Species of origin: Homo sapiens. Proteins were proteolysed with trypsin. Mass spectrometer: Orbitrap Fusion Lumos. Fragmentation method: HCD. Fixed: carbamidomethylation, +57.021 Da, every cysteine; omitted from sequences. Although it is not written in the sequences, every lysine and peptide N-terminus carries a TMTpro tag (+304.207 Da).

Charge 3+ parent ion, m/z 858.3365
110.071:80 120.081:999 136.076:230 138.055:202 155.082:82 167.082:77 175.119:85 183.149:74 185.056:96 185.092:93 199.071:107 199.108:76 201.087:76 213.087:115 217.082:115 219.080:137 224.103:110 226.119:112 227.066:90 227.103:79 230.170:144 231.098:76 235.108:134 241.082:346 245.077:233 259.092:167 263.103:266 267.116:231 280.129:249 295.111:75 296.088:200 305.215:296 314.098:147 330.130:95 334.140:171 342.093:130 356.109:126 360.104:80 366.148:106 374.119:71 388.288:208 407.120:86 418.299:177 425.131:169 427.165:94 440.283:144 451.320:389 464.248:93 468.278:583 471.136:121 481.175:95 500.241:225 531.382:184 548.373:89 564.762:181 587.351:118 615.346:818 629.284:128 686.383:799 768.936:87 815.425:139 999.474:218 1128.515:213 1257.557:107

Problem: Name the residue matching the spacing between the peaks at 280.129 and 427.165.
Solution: Delta = 147.036; match: methionine (M) with oxidation (residue mass 147.035).

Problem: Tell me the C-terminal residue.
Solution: Asparagine, symbol N.

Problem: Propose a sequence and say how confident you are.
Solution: YFAES(ph)DEEEDDVDFAM(ox)FN [0.99]

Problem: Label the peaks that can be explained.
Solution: 120.081 [Imm-F]; 136.076 [Imm-Y]; 201.087 [AE internal]; 217.082 [DE-CO internal]; 219.080 [AM(ox) internal]; 227.066 [DE-H2O internal]; 231.098 [EE-CO internal]; 241.082 [EE-H2O internal]; 245.077 [DE internal]; 259.092 [EE internal]; 263.103 [y2-NH3]; 267.116 [M(ox)F-CO internal]; 280.129 [y2]; 295.111 [M(ox)F internal]; 305.215 [tag ion]; 330.130 [DDV internal]; 334.140 [DFA internal]; 342.093 [EDD-H2O internal]; 356.109 [DEE-H2O internal]; 360.104 [EDD internal]; 366.148 [FAM(ox) internal]; 374.119 [DEE internal]; 427.165 [y3]; 440.283 [a1]; 468.278 [b1]; 481.175 [y4-NH3]; 587.351 [a2]; 615.346 [b2]; 686.383 [b3]; 815.425 [b4]; 999.474 [b6-H3PO4]; 1128.515 [b7-H3PO4]; 1257.557 [b8-H3PO4]

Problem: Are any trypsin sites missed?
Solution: None were missed.

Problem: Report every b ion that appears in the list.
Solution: b1, b2, b3 and b4.

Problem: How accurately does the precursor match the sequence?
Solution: Calculation gives m/z 858.3352, hence an error of +1.5 ppm.

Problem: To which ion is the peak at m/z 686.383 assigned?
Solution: Identity of m/z 686.383: b3 - the first 3 residues (YFA), charge 1+.